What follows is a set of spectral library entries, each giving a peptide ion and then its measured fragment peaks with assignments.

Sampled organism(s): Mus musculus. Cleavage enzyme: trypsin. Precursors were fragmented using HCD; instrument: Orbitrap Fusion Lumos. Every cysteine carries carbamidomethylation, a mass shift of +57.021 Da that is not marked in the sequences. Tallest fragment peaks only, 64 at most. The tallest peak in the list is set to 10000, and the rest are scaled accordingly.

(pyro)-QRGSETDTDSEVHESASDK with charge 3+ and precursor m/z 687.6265
m_z 110.071 height 4707 id H immonium
m_z 127.086 height 1789
m_z 129.102 height 5000 id y1-18
m_z 130.086 height 2516 id y1-17
m_z 136.062 height 1406
m_z 147.113 height 5776 id y1
m_z 155.081 height 1756
m_z 157.133 height 1341
m_z 175.119 height 1574
m_z 199.071 height 1464 id internal-SE-18
m_z 217.082 height 2117 id internal-SE
m_z 225.043 height 1253
m_z 239.095 height 1453
m_z 241.092 height 1285
m_z 262.139 height 1645 id y2
m_z 355.070 height 2405
m_z 356.071 height 2484
m_z 357.067 height 4287
m_z 359.028 height 2358
m_z 360.028 height 3516
m_z 361.025 height 3751
m_z 387.175 height 7964 id y7^2
m_z 420.678 height 1458 id b8-18^2
m_z 429.683 height 1713 id b8^2
m_z 430.089 height 3541
m_z 431.087 height 6030
m_z 433.085 height 1969
m_z 436.709 height 4885 id y8^2
m_z 507.240 height 4566 id y5
m_z 541.235 height 2392 id b5
m_z 544.746 height 5434 id y10^2
m_z 612.818 height 1931
m_z 624.540 height 1479
m_z 636.284 height 6597 id y6
m_z 642.282 height 2214 id b6
m_z 652.779 height 2611 id y12^2
m_z 653.282 height 2634 id y12^2 iso1
m_z 654.836 height 3873
m_z 655.338 height 6150
m_z 676.284 height 1315
m_z 681.621 height 7258 id precursor-18^3
m_z 713.296 height 5005 id b13^2
m_z 745.316 height 1342
m_z 757.311 height 8869 id b7
m_z 773.342 height 10000 id y7
m_z 777.821 height 4229 id b14^2
m_z 821.336 height 2024 id b15^2
m_z 857.356 height 1341
m_z 858.360 height 2130 id b8
m_z 872.411 height 3777 id y8
m_z 891.366 height 1852 id b17-18^2
m_z 948.877 height 1390 id b18-18^2
m_z 957.884 height 6551 id b18^2
m_z 966.891 height 1397
m_z 973.386 height 9284 id b9
m_z 1001.453 height 1460 id y9
m_z 1042.408 height 1419 id b10-18
m_z 1060.414 height 2304 id b10
m_z 1088.485 height 1552 id y10
m_z 1189.462 height 9723 id b11
m_z 1203.509 height 1399 id y11
m_z 1219.510 height 2558
m_z 1260.526 height 1512 id a12
m_z 1288.531 height 6524 id b12
Estimated probability: 99%

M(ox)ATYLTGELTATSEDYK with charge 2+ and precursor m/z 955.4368
m_z 120.081 height 3440
m_z 129.102 height 2252 id y1-18
m_z 130.086 height 1356 id y1-17
m_z 136.076 height 1936 id Y immonium
m_z 147.113 height 2903 id y1
m_z 155.082 height 1638 id b2-64
m_z 175.119 height 2309
m_z 191.085 height 3159 id a2
m_z 219.080 height 10000 id b2
m_z 232.141 height 1238
m_z 237.123 height 1148 id internal-TY-28
m_z 256.129 height 1245 id b3-64
m_z 262.140 height 2327
m_z 262.152 height 921
m_z 265.118 height 1252 id internal-TY
m_z 288.119 height 842 id internal-TGE
m_z 302.117 height 6096 id b3-18
m_z 310.176 height 2730 id y2
m_z 320.127 height 4277 id b3
m_z 360.192 height 802
m_z 425.201 height 1553 id y3
m_z 437.186 height 1259
m_z 444.188 height 823
m_z 465.180 height 2336 id b4-18
m_z 483.190 height 1513 id b4
m_z 527.225 height 1056
m_z 532.276 height 948 id b5-64
m_z 554.246 height 1079 id y4
m_z 566.185 height 840
m_z 568.279 height 858 id a5
m_z 578.266 height 969 id b5-18
m_z 579.314 height 820
m_z 591.223 height 1944
m_z 596.276 height 867 id b5
m_z 602.287 height 881
m_z 641.275 height 3146 id y5
m_z 742.324 height 3821 id y6
m_z 813.365 height 3798 id y7
m_z 821.867 height 1049
m_z 859.407 height 870
m_z 861.428 height 895
m_z 911.439 height 1225
m_z 914.409 height 4669 id y8
m_z 923.492 height 968
m_z 923.931 height 4737
m_z 924.478 height 4614
m_z 937.454 height 2457
m_z 938.444 height 2257
m_z 1027.495 height 3502 id y9
m_z 1052.450 height 1627
m_z 1092.539 height 1052
m_z 1156.532 height 1381 id y10
m_z 1195.548 height 828 id y11-18
m_z 1207.575 height 1443
m_z 1213.559 height 7411 id y11
m_z 1252.568 height 850
m_z 1296.596 height 1139 id y12-18
m_z 1311.647 height 1961
m_z 1314.606 height 9157 id y12
m_z 1427.689 height 4265 id y13
m_z 1430.771 height 991
m_z 1590.749 height 2704 id y14
m_z 1650.743 height 838
m_z 1691.793 height 1195 id y15
Estimated probability: 99%

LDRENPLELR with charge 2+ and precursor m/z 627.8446
m_z 110.071 height 4283
m_z 120.081 height 2418
m_z 129.102 height 3062
m_z 130.086 height 1044
m_z 136.075 height 1035
m_z 147.113 height 3267
m_z 158.092 height 1523 id y1-17
m_z 167.081 height 964
m_z 175.119 height 7136 id y1
m_z 184.170 height 835
m_z 187.108 height 1702
m_z 187.144 height 886
m_z 195.076 height 2575
m_z 201.123 height 1090 id a2
m_z 204.135 height 2320
m_z 212.103 height 959
m_z 235.119 height 947
m_z 258.091 height 905
m_z 259.075 height 5021
m_z 267.150 height 938
m_z 271.140 height 1171
m_z 271.177 height 1213 id y2-17
m_z 276.102 height 1106
m_z 278.153 height 831
m_z 279.134 height 1849
m_z 288.203 height 10000 id y2
m_z 301.187 height 8802
m_z 327.227 height 797
m_z 330.148 height 1007
m_z 350.219 height 859
m_z 358.142 height 2643
m_z 363.183 height 1096 id b6^2
m_z 385.219 height 1265 id b3
m_z 438.245 height 1144
m_z 465.246 height 1595
m_z 505.277 height 917 id y8-17^2
m_z 513.789 height 8188 id y8^2
m_z 520.266 height 1793
m_z 551.335 height 845
m_z 552.336 height 920
m_z 579.332 height 923
m_z 586.335 height 1164
m_z 587.261 height 896
m_z 600.310 height 1505
m_z 608.276 height 813
m_z 618.337 height 3415
m_z 647.303 height 2195
m_z 650.400 height 1462
m_z 685.332 height 936
m_z 741.424 height 2047 id y6
m_z 765.424 height 1876
m_z 766.428 height 3702
m_z 798.425 height 1651
m_z 810.445 height 873 id a7
m_z 838.439 height 1449 id b7
m_z 870.466 height 2607 id y7
m_z 879.512 height 2883
m_z 935.479 height 1111
m_z 939.487 height 1262 id a8
m_z 967.485 height 8252 id b8
m_z 978.574 height 2290
m_z 1052.579 height 885 id a9
m_z 1080.563 height 1379 id b9
m_z 1124.570 height 1539 id y9-17
Estimated probability: 99%

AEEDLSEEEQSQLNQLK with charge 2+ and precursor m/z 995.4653
m_z 124.087 height 1751
m_z 129.102 height 2329 id y1-18
m_z 130.086 height 1763 id y1-17
m_z 136.076 height 1154
m_z 147.113 height 4574 id y1
m_z 173.092 height 3498 id a2
m_z 175.119 height 1808
m_z 178.256 height 1734
m_z 201.087 height 8805 id b2
m_z 201.123 height 1242 id internal-LS
m_z 217.082 height 1343 id internal-SE
m_z 241.082 height 1421 id internal-EE-18
m_z 243.109 height 1495 id internal-NQ
m_z 245.077 height 2799 id internal-ED
m_z 258.145 height 1096
m_z 259.092 height 2518 id internal-EE
m_z 260.196 height 2432 id y2
m_z 317.219 height 2135
m_z 330.130 height 2293 id b3
m_z 356.109 height 2153 id internal-EED-18
m_z 356.193 height 1503 id internal-QLN
m_z 358.161 height 1061 id internal-EDL
m_z 374.120 height 2384 id internal-EED
m_z 388.255 height 1675 id y3
m_z 423.191 height 1229
m_z 427.146 height 1267 id b4-18
m_z 445.156 height 6912 id b4
m_z 484.189 height 1470
m_z 485.272 height 1390 id y4-17
m_z 502.298 height 6944 id y4
m_z 513.220 height 1335
m_z 530.246 height 3363 id a5
m_z 558.239 height 1836 id b5
m_z 615.382 height 4554 id y5
m_z 627.258 height 1250 id b6-18
m_z 654.326 height 1561
m_z 726.416 height 1431 id y6-17
m_z 743.442 height 1415 id y6
m_z 824.430 height 2153
m_z 830.472 height 7649 id y7
m_z 898.536 height 1663
m_z 923.496 height 1892
m_z 937.473 height 1348
m_z 941.506 height 1894 id y8-17
m_z 958.427 height 1099
m_z 958.534 height 3568 id y8
m_z 963.444 height 2225
m_z 963.946 height 6518
m_z 986.942 height 2404
m_z 1070.548 height 1448 id y9-17
m_z 1087.573 height 6291 id y9
m_z 1138.594 height 1237
m_z 1198.604 height 1100 id y10-18
m_z 1199.593 height 1168 id y10-17
m_z 1216.619 height 7797 id y10
m_z 1259.592 height 1371
m_z 1328.650 height 1440
m_z 1345.656 height 5104 id y11
m_z 1414.672 height 1090 id y12-18
m_z 1415.678 height 2239
m_z 1432.691 height 10000 id y12
m_z 1439.683 height 1098
m_z 1546.772 height 1429
m_z 1661.788 height 1114
Estimated probability: 99%

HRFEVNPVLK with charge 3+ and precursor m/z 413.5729
m_z 110.071 height 2993 id H immonium
m_z 120.081 height 1395 id F immonium
m_z 123.117 height 2109
m_z 129.102 height 3344 id y1-18
m_z 130.086 height 2633 id y1-17
m_z 136.062 height 1984
m_z 136.076 height 1836
m_z 147.113 height 3698 id y1
m_z 155.082 height 1021
m_z 157.097 height 2093
m_z 157.133 height 944
m_z 162.041 height 2580
m_z 167.082 height 818
m_z 169.134 height 1252
m_z 173.129 height 2765
m_z 175.119 height 3982
m_z 185.092 height 2204
m_z 185.128 height 1727
m_z 197.103 height 829
m_z 197.129 height 1394
m_z 199.180 height 1020
m_z 201.123 height 2818
m_z 202.107 height 1660
m_z 202.119 height 2955
m_z 212.165 height 2211
m_z 213.124 height 3455
m_z 214.119 height 783
m_z 241.082 height 854
m_z 242.114 height 795
m_z 244.165 height 871
m_z 260.197 height 1805 id y2
m_z 264.174 height 2069
m_z 270.181 height 1190
m_z 271.645 height 998
m_z 281.100 height 8611
m_z 284.186 height 900
m_z 285.643 height 1452 id b4^2
m_z 288.203 height 828
m_z 312.715 height 10000
m_z 321.178 height 1580
m_z 327.202 height 951
m_z 335.177 height 980 id b5^2
m_z 364.706 height 1503
m_z 369.214 height 1098
m_z 371.241 height 924
m_z 392.199 height 8655 id b6^2
m_z 396.226 height 997
m_z 397.208 height 1226
m_z 400.195 height 1519
m_z 428.262 height 900
m_z 440.725 height 2560 id b7^2
m_z 456.319 height 1297 id y4
m_z 476.262 height 839
m_z 485.285 height 1191
m_z 510.315 height 1390
m_z 527.341 height 2900
m_z 570.278 height 1474 id b4
m_z 584.391 height 1196
m_z 599.332 height 1137
m_z 631.352 height 845
m_z 643.414 height 830
m_z 669.344 height 1221 id b5
m_z 728.405 height 1884
m_z 783.390 height 5505 id b6
Estimated probability: 99%